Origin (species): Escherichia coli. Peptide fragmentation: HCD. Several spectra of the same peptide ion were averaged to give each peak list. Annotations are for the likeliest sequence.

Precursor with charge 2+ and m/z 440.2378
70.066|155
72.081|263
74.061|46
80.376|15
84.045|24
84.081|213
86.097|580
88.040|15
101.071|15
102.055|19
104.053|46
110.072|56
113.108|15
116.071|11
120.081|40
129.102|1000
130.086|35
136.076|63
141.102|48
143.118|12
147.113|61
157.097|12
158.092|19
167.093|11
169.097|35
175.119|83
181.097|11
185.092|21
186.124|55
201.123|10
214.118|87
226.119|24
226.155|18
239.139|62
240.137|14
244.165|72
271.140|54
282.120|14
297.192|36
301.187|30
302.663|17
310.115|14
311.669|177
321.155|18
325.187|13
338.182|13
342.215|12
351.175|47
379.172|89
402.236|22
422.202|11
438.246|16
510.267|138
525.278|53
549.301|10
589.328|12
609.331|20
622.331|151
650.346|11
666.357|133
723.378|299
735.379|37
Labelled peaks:
ion	m/z
y1 +R	175.119
y2 +Y	338.182
y4 +AT	510.267
y5 +V	609.331
y6 +G	666.357
y7 +G	723.378
b1 +(cam)-V	157.097
b2 +G	214.118
b3 +G	271.140
y1-NH3	158.092
y2-NH3	321.155
y3-NH3	422.202
a1	129.102
a2	186.124
imm V	72.081
imm T	74.061
imm Y	136.076
Candidate: (cam)-VGGVATYR
Confidence: 0.99
Modified residues: carbamidomethylation on the N-terminus
Calculated monoisotopic mass: 878.4610 Da
Share of listed intensity explained: 49%
Bonds covered: 6 of 7
Protein: Outer membrane porin F (ompF, P02931)
Position in protein: 155-162
Organism: Escherichia coli